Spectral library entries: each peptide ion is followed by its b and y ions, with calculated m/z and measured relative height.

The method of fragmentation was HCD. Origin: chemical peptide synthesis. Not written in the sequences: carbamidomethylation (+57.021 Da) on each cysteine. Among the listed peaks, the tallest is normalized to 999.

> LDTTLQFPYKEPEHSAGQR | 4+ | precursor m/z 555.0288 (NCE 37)
175.119|132(y1) 229.118|293(b2) 262.128|22(y7+++) 303.178|13(y2)
328.167|163(y6++) 330.166|25(b3) 360.199|81(y3) 431.236|160(y4)
441.215|185(y8++) 505.736|13(y9++) 518.268|631(y5) 569.784|95(y10++)
651.315|59(y11++) 655.327|287(y6) 699.842|165(y12++) 773.376|39(y13++)
784.370|74(y7) 881.422|999(y8) 1010.465|236(y9)

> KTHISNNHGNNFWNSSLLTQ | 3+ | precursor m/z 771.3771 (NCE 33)
147.076|999(y1) 248.124|688(y2) 361.208|36(y3) 367.209|23(b3)
480.293|44(b4) 495.249|23(b9++) 552.271|25(b10++) 609.292|122(b11++)
682.826|263(b12++) 775.866|178(b13++) 795.411|41(b7) 832.887|159(b14++)
876.404|73(b15++) 919.919|144(b16++) 932.470|60(b8) 976.462|79(b17++)
1033.004|37(b18++)

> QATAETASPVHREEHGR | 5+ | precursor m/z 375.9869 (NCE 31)
175.119|113(y1) 200.103|102(b2) 232.140|68(y2) 301.151|104(b3)
307.486|93(y7+++) 340.509|67(y8+++) 369.199|141(y3) 372.188|152(b4)
372.860|679(y9+++) 392.196|185(y6++) 401.871|252(y10+++) 460.726|924(y7++)
498.242|34(y4) 502.247|48(y13+++) 510.260|560(y8++) 558.786|999(y9++)
602.302|488(y10++) 627.284|39(y5) 637.821|139(y11++)

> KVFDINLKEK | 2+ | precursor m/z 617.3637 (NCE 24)
147.113|268(y1) 228.171|185(b2) 276.155|162(y2) 375.239|62(b3)
490.266|170(b4) 503.782|92(y8++) 544.311|97(b9++) 553.316|172(y9++)
603.350|108(b5) 631.377|144(y5) 717.393|57(b6) 744.461|222(y6)
830.477|47(b7) 859.488|160(y7) 958.572|161(b8) 1006.557|999(y8)
1087.615|159(b9) 1105.625|440(y9)

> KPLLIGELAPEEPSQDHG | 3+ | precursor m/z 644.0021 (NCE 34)
213.098|266(y2) 226.155|44(b2) 311.718|6(b6++) 320.638|159(y6++)
328.125|122(y3) 339.239|96(b3) 376.239|26(b7++) 432.781|9(b8++)
452.323|125(b4) 456.184|72(y4) 498.207|594(y9++) 533.725|22(y10++)
543.216|194(y5) 565.407|155(b5) 581.348|7(b11++) 622.429|76(b6)
640.269|999(y6) 751.471|585(b7) 769.311|210(y7) 864.555|386(b8)
898.354|176(y8) 935.592|405(b9) 995.406|440(y9) 1066.444|20(y10)
1161.688|20(b11)

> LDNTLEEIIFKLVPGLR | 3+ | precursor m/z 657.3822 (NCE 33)
175.119|363(y1) 229.118|645(b2) 343.161|165(b3) 442.277|999(y4)
541.346|517(y5) 578.384|145(y10++) 654.430|675(y6) 707.427|494(y12++)
763.969|776(y13++) 782.525|392(y7) 814.493|237(y14++) 871.514|560(y15++)
929.028|469(y16++) 929.593|987(y8) 1042.677|441(y9) 1155.761|138(y10)
1284.804|130(y11)

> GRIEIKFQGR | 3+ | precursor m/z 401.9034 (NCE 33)
175.119|189(y1) 214.130|124(b2) 228.632|9(b4++) 232.140|147(y2)
254.137|25(y4++) 318.185|56(y5++) 327.214|72(b3) 349.221|6(b6++)
360.199|391(y3) 374.727|17(y6++) 422.756|53(b7++) 456.257|999(b4)
507.267|952(y4) 569.341|212(b5) 635.362|179(y5) 697.436|138(b6)
748.446|22(y6) 844.504|6(b7) 877.489|5(y7)

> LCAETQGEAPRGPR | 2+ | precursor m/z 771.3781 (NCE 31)
175.119|147(y1) 272.172|95(y2) 274.122|565(b2) 329.193|443(y3)
345.159|318(b3) 420.228|50(y8++) 474.202|175(b4) 484.257|100(y9++)
534.781|999(y10++) 575.249|130(b5) 582.347|248(y5) 599.302|119(y11++)
634.821|372(y12++) 653.384|706(y6) 703.308|96(b6) 714.836|359(y13++)
782.427|46(y7) 839.448|166(y8) 889.372|143(b8) 960.409|87(b9)
967.507|108(y9) 1068.554|235(y10) 1197.597|57(y11) 1213.563|234(b11)
1268.634|96(y12) 1270.584|61(b12) 1367.637|113(b13)

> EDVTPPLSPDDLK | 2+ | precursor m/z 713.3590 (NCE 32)
147.113|56(y1) 245.077|453(b2) 260.197|186(y2) 344.145|235(b3)
375.224|34(y3) 442.740|133(y8++) 445.193|142(b4) 490.251|6(y4)
491.266|794(y9++) 541.790|22(y10++) 542.246|4(b5) 587.304|201(y5)
639.298|6(b6) 674.336|162(y6) 752.383|6(b7) 787.420|56(y7)
839.415|7(b8) 884.472|290(y8) 936.467|6(b9) 981.525|999(y9)
1082.573|111(y10) 1181.641|10(y11)

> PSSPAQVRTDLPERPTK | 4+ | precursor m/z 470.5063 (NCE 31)
147.113|160(y1) 185.092|210(b2) 272.124|57(b3) 345.213|31(y3)
364.208|234(y6++) 420.751|173(y7++) 501.314|37(y4) 504.283|46(y13+++)
512.271|28(b14+++) 520.262|234(b10++) 528.788|22(y9++) 536.634|999(y14+++)
565.644|271(y15+++) 576.804|48(b11++) 578.304|74(b16+++) 594.655|82(y16+++)
606.838|40(y10++) 630.357|58(y5) 656.373|113(y11++) 720.402|199(y12++)
727.410|204(y6) 755.920|278(y13++) 804.447|424(y14++) 840.494|38(y7)

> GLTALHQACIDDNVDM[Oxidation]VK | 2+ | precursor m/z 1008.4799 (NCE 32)
147.113|308(y1) 171.113|158(b2) 246.181|350(y2) 272.160|399(b3)
343.198|638(b4) 393.217|535(y3) 456.282|310(b5) 508.244|456(y4)
593.341|999(b6) 607.312|108(y5) 648.306|86(b12++) 705.328|163(b13++)
721.399|935(b7) 754.862|141(b14++) 780.843|494(y13++) 792.436|560(b8)
812.375|54(b15++) 836.382|284(y7) 837.385|220(y14++) 872.903|52(y15++)
923.427|100(y16++) 935.427|50(b17++) 951.409|240(y8) 952.467|330(b9)
1064.493|89(y9) 1065.551|326(b10) 1180.578|232(b11) 1224.524|255(y10)
1295.561|753(y11) 1409.648|178(b13) 1423.619|266(y12) 1508.716|119(b14)
1560.678|258(y13) 1623.743|156(b15) 1673.762|43(y14)

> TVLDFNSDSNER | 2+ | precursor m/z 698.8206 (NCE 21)
175.119|29(y1) 201.123|697(b2) 304.162|21(y2) 314.207|186(b3)
418.204|28(y3) 429.234|181(b4) 484.707|64(y8++) 505.237|75(y4)
542.221|11(y9++) 576.303|80(b5) 598.763|999(y10++) 620.263|106(y5)
648.297|60(y11++) 707.295|250(y6) 777.378|28(b7) 821.338|393(y7)
892.405|21(b8) 968.407|321(y8) 979.437|11(b9) 1083.434|535(y9)
1196.518|712(y10) 1222.522|12(b11)